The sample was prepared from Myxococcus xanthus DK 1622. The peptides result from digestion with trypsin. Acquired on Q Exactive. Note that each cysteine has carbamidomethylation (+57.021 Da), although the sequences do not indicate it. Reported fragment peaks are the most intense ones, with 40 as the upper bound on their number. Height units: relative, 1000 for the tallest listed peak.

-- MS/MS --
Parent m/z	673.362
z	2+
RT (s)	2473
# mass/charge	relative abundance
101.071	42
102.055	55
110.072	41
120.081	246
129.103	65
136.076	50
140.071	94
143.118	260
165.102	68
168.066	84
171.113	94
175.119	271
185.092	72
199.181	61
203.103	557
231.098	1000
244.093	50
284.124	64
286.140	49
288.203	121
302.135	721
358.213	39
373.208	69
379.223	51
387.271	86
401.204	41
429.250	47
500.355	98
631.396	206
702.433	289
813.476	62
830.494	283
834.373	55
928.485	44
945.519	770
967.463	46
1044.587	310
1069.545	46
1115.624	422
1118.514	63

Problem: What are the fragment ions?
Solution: 101.071 [imm. Q]; 102.055 [imm. E]; 143.118 [internal-AV-CO]; 171.113 [internal-AV]; 175.119 [y1]; 203.103 [a2]; 231.098 [b2]; 244.093 [internal-DQ]; 284.124 [b3-H2O]; 286.140 [internal-AVD]; 288.203 [y2]; 302.135 [b3]; 373.208 [a4]; 387.271 [y3]; 401.204 [b4]; 500.355 [y4]; 631.396 [y5]; 702.433 [y6]; 830.494 [y7]; 928.485 [y8-NH3]; 945.519 [y8]; 1044.587 [y9]; 1115.624 [y10]

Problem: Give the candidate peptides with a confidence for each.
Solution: TEAVDQAMLVIR (prob. 0.99)

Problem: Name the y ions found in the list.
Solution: y1, y2, y3, y4, y5, y6, y7, y8, y9 and y10.

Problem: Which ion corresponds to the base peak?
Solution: m/z: 231.098 | Ion: b2 | Description: the first 2 residues (TE), charge 1+